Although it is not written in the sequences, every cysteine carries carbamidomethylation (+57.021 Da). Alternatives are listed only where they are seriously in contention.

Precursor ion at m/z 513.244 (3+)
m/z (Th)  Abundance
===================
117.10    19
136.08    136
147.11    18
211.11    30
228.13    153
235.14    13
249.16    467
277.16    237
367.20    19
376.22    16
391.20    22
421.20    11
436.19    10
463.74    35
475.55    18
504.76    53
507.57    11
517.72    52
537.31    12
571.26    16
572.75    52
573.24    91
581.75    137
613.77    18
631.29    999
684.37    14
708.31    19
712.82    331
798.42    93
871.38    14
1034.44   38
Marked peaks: 147.11 = y1 +K, 571.26 = y4 +CTY, 708.31 = y5 +H, 871.38 = y6 +Y, 436.19 = y6^2, 1034.44 = y7 +Y, 517.72 = y7^2, 581.75 = y8^2 +Q, 631.29 = y9^2 +V, 421.20 = y9^3, 712.82 = y10^2 +Y, 475.55 = y10^3, 277.16 = b2 +LY, 376.22 = b3 +V, 572.75 = y8-18^2, 573.24 = y8-17^2, 249.16 = a2, 507.57 = parent-17^3, 228.13 = internal-VQ, 391.20 = internal-YVQ, 136.08 = Y immonium
Proposed sequence: LYVQYYHCTYK 0.99
PTMs: only the fixed ones; Elemental formula: C73H100N16O19S; Calculated monoisotopic mass: 1536.7071 Da; Matched intensity: 90%; Bond coverage: 8 of 10; Observed mass: 1536.710 Da; Order not fixed by the main ion series: C8-Y10

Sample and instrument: Conditions of this sample: run type: standard. Tandem mass spectra were obtained by HCD. Sample: chemically synthesised peptides.